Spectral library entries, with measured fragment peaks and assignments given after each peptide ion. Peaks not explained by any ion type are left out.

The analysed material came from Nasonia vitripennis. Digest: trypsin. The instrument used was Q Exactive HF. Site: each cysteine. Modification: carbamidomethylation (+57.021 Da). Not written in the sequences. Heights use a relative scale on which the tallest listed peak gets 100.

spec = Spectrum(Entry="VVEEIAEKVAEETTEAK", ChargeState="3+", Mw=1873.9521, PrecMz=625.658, masses=[129.10,130.09,147.11,171.15,199.14,201.09,201.12,215.14,218.15,229.12,231.10,241.08,243.13,259.09,302.13,314.17,328.19,329.18,354.16,358.16,372.18,428.25,443.21,448.24,457.23,499.29,549.29,553.29,609.30,617.81,653.33,678.33,709.87,765.39,765.89,774.39,807.37,829.91,838.91,878.41,888.44,977.48,1105.57,1234.60,1305.66], heights=[31,5,8,100,39,4,8,5,20,7,6,7,3,20,5,5,8,8,11,7,9,6,3,3,8,6,10,8,5,6,22,14,17,5,6,16,16,14,71,43,21,36,15,9,12], label=["y1-H2O","y1-NH3","y1","a2","b2","internal-AE","y2-NH3","internal-EI-CO","y2","internal-VE","internal-ET","internal-EE-H2O","internal-EI","internal-EE","internal-TEA","internal-EIA","b3","y3-H2O","internal-EEI-H2O","internal-VEE","internal-EEI","internal-AEKV","internal-EEIA","y4","b4","b9++","y5","y10++","y11-NH3++","y11++","y12++","y6","y13++","y14-H2O++","y14-H2O++ isotope","y14++","y7","y15-H2O++","y15++","y8","y16++","y9","y10","y11","y12"])
Posterior probability: 0.99

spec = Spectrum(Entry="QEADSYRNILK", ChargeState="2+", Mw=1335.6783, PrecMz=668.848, masses=[101.07,102.06,129.10,130.09,136.08,147.11,230.11,240.10,241.08,258.11,260.20,312.12,329.14,426.16,447.26,473.70,474.20,482.71,530.24,540.29,586.79,595.79,604.81,605.31,659.84,660.34,893.52,947.38,964.41,1008.54,1060.47,1077.51,1079.58,1173.56,1190.58,1208.62], heights=[10,7,79,22,17,44,15,12,8,13,19,6,5,7,8,5,7,6,13,7,12,5,5,5,71,100,17,19,8,13,19,10,29,12,13,6], label=["a1","E immonium","y1-H2O","y1-NH3","Y immonium","y1","a2","b2-H2O","b2-NH3","b2","y2","b3-NH3","b3","b4-H2O","y7++","b8-H2O++","b8-NH3++","b8++","b9-H2O++","y9++","b10-H2O++","b10++","y10++","y10++ isotope","prec-H2O++","prec-NH3++","y7","b8-NH3","b8","y8","b9-NH3","b9","y9","b10-NH3","b10","y10"])
Posterior probability: 0.99

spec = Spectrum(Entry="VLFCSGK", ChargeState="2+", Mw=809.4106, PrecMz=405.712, masses=[60.04,72.08,84.08,86.10,120.08,129.10,130.09,147.11,185.16,204.13,213.16,233.16,261.16,291.17,308.11,451.20,598.26,711.35], heights=[5,51,23,100,43,22,6,13,60,6,15,11,4,16,3,13,31,4], label=["S immonium","V immonium","K-NH3 immonium","L/I immonium","F immonium","y1-H2O","y1-NH3","y1","a2","y2","b2","internal-LF-CO","internal-LF","y3","internal-FC","y4","y5","y6"])
Posterior probability: 0.99

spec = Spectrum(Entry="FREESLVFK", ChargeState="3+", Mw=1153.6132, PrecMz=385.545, masses=[84.04,84.08,86.10,102.06,120.08,129.10,130.09,147.11,173.13,185.16,197.13,201.12,213.16,219.15,247.14,276.17,287.15,294.18,304.17,325.15,393.25,405.22,415.19,433.22,506.33,534.27,562.26,593.36,621.30,631.28,649.29,734.39,762.38], heights=[6,17,100,11,75,28,19,42,7,7,5,6,6,10,3,7,10,40,6,3,29,3,3,7,8,5,14,3,8,18,26,4,9], label=["E-H2O immonium","K-NH3 immonium","L/I immonium","E immonium","F immonium","y1-H2O","y1-NH3","y1","internal-SL-CO","internal-LV-CO","y3++","internal-SL","internal-LV","internal-VF-CO","internal-VF","y2-H2O","b2-NH3","y2","b2","b5++","y3","a3","internal-REE","b3","y4","a4","b4","y5","a5","b5-H2O","b5","a6","b6"])
Posterior probability: 0.99

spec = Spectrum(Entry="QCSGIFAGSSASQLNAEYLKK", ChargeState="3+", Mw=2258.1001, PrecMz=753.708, masses=[216.10,219.11,272.07,275.21,289.10,388.29,416.12,528.22,529.20,546.23,551.36,597.33,675.29,680.40,746.33,748.04,748.39,751.44,783.91,803.36,848.44,857.44,865.47,890.39,977.42,978.57,986.01,1106.61,1193.65,1264.70,1351.72,1495.77], heights=[26,16,37,30,29,23,72,24,44,18,37,24,32,29,24,24,58,34,44,16,22,84,92,19,16,88,24,41,100,40,28,28], label=["internal-SQ","internal-FA","b2-NH3","y2","b2","y3","b4-NH3","b5-H2O","b5-NH3","b5","y4","y10++","b6-H2O","y5","b7-H2O","prec-NH3+++","y14++","y6","y15++","b8-H2O","y7-NH3","y16++","y7","b9-H2O","b10-H2O","y8","y19++","y9","y10","y11","y12","y14"])
Posterior probability: 0.99